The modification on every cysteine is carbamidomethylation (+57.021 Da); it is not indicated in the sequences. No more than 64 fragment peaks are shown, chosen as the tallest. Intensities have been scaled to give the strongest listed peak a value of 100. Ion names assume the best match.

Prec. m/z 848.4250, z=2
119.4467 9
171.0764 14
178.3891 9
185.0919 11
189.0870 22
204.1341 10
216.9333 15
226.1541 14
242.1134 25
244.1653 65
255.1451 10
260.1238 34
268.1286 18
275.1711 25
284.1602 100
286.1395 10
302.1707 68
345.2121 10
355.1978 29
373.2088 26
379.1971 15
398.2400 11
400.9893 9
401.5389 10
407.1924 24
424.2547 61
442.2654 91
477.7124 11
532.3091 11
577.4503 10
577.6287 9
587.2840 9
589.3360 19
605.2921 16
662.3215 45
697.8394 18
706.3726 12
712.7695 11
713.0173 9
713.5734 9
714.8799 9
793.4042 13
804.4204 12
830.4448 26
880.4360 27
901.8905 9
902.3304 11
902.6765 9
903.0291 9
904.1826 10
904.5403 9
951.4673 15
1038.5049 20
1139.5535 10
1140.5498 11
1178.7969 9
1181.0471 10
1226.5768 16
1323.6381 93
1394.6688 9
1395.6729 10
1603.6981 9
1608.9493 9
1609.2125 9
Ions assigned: {"y2": 204.1341, "y3": 275.1711, "y6": 532.3091, "y8": 706.3726, "y9": 793.4042, "y10": 880.4360, "y11": 951.4673, "y12": 1038.5049, "y13": 1139.5535, "y14": 1226.5768, "y15": 1323.6381, "y15++": 662.3215, "y16": 1394.6688, "y16++": 697.8394, "b2": 189.0870, "b3": 302.1707, "b4": 373.2088, "b2-H2O": 171.0764, "b3-H2O": 284.1602, "b4-H2O": 355.1978, "a4": 345.2121, "internal PS": 185.0919, "internal TSA-H2O": 242.1134, "internal TSA": 260.1238, "internal PST-H2O": 268.1286, "internal PST": 286.1395, "y13 isotope": 1140.5498, "y16 isotope": 1395.6729}
Best match: STIAPSTSASSSSSGIAGK (confident, 99%)
Formula: C68H118N20O30
Matched intensity: 54%
Neutral mass: 1694.835 Da

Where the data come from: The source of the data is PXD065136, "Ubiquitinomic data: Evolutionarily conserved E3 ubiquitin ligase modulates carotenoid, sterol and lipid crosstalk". Sample species: Phaffia rhodozyma. Sample conditions: strain: CBS 6938; material: cells; time: 12 h culture; extract: K-ε-GG ubiquitin remnant peptide enrichment. Digestion: trypsin. For these measurements the instrument was Q Exactive HF-X and fragmentation was done by HCD.